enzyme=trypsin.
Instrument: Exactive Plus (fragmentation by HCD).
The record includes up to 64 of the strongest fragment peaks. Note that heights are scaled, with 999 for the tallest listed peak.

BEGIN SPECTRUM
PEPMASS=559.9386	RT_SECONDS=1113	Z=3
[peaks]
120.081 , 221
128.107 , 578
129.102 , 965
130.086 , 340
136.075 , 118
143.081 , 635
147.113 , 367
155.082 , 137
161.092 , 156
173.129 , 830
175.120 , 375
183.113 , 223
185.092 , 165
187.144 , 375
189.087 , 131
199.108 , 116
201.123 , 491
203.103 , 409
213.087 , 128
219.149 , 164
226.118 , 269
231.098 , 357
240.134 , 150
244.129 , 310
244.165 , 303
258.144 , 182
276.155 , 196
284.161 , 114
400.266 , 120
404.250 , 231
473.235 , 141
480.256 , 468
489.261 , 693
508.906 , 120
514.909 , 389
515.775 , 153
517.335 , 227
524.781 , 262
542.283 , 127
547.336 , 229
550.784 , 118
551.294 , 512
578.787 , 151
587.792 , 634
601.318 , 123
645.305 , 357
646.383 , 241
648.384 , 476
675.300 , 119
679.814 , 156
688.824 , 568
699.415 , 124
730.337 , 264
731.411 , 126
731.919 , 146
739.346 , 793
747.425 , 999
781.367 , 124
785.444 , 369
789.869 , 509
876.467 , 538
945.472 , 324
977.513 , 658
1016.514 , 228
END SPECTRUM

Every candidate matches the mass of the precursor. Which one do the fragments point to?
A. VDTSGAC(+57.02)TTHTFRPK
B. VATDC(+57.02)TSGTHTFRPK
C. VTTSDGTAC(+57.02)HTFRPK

C, VTTSDGTAC(+57.02)HTFRPK.

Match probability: 99%
Peaks accounted for:
immonium F 120.081
y1-H2O+ 129.102
y1-NH3+ 130.086
y1+ 147.113
int TS-CO 161.092
a2+ 173.129
b2-H2O+ 183.113
int TT-H2O 185.092
int TS 189.087
b2+ 201.123
int TT 203.103
y2+ 244.165
b3-H2O+ 284.161
y3+ 400.266
y7++ 473.235
int HTFR 542.283
y4+ 547.336
y10-H2O++ 578.787
y10++ 587.792
y11++ 645.305
y5+ 648.384
y12-H2O++ 679.814
y12++ 688.824
y13-H2O++ 730.337
y13++ 739.346
y6+ 785.444
y14++ 789.869
y7+ 945.472
y8+ 1016.514